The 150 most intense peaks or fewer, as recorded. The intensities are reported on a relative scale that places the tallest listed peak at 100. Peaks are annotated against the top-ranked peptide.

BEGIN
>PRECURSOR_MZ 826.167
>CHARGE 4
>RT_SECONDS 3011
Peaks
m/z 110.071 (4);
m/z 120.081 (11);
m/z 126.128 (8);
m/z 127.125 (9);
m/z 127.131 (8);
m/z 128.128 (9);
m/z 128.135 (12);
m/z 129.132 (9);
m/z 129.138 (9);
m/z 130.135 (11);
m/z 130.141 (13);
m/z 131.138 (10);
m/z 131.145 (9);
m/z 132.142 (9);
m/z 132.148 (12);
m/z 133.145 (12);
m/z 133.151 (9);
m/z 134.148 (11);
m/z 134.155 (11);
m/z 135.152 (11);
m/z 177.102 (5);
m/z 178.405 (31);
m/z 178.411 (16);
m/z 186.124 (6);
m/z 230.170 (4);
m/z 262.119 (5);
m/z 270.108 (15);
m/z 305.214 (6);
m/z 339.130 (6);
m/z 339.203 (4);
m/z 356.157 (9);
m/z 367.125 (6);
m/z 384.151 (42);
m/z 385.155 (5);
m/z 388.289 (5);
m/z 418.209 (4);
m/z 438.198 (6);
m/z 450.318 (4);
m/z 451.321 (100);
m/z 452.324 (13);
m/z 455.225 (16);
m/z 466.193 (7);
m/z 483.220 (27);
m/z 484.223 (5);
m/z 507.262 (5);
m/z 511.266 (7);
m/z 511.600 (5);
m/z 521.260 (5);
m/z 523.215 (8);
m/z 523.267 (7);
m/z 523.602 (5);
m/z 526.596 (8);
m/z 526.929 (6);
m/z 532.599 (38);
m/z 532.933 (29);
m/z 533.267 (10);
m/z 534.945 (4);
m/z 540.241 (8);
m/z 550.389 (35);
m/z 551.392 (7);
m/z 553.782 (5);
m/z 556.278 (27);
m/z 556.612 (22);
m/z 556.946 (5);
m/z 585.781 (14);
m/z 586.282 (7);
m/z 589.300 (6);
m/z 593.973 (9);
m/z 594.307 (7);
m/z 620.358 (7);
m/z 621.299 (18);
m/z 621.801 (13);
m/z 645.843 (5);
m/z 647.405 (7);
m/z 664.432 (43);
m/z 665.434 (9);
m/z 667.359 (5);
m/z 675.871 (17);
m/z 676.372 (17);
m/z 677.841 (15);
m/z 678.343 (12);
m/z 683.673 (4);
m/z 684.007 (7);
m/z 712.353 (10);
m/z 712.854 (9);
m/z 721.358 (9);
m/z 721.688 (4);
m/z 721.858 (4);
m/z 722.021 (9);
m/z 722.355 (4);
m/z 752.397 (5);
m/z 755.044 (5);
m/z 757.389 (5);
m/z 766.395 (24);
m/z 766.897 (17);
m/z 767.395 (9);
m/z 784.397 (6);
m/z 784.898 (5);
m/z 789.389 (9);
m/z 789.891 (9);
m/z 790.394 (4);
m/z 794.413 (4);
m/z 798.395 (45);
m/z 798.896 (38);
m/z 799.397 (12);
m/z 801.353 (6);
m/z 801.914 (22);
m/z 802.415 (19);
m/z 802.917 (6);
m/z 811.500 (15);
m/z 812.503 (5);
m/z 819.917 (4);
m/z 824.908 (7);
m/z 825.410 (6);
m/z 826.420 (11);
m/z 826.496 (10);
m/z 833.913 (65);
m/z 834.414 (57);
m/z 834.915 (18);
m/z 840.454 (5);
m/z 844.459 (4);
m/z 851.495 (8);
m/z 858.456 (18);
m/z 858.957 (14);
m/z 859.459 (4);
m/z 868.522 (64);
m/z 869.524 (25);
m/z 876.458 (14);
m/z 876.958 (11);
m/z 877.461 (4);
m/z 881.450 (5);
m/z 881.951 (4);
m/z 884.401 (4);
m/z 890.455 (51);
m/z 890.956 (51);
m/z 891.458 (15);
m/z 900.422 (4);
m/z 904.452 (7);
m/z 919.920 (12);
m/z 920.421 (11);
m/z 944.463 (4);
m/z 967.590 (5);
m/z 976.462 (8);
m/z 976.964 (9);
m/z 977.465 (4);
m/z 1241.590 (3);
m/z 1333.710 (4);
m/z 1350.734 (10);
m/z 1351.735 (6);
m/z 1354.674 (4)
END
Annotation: 451.321 [y1] | 550.389 [y2] | 664.432 [y4] | 811.500 [y5] | 647.405 [y4-NH3] | 110.071 [immonium H] | 120.081 [immonium F] | 305.214 [tag ion] | 126.128 [tag reporter] | 127.125 [tag reporter] | 127.131 [tag reporter] | 128.128 [tag reporter] | 128.135 [tag reporter] | 129.132 [tag reporter] | 129.138 [tag reporter] | 130.135 [tag reporter] | 130.141 [tag reporter] | 131.138 [tag reporter] | 131.145 [tag reporter] | 132.142 [tag reporter] | 132.148 [tag reporter] | 133.145 [tag reporter] | 133.151 [tag reporter] | 134.148 [tag reporter] | 134.155 [tag reporter] | 135.152 [tag reporter] | 452.324 [y1 isotope] | 551.392 [y2 isotope] | 665.434 [y4 isotope] | 812.503 [y5 isotope]
Match: (tmtpro)-LM(ox)YEHNLQRTAC(cam)NMTYGSFGGVK(tmtpro) (very weak, 20%) or YDDFIFVLDIISRLM(ox)QVGEEFC(cam)GSK(tmtpro) (very weak, 20%) or anything else (weak, 60%)

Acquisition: Derived from Homo sapiens. Digestion: trypsin. Precursors were fragmented using HCD; instrument: Orbitrap Fusion Lumos.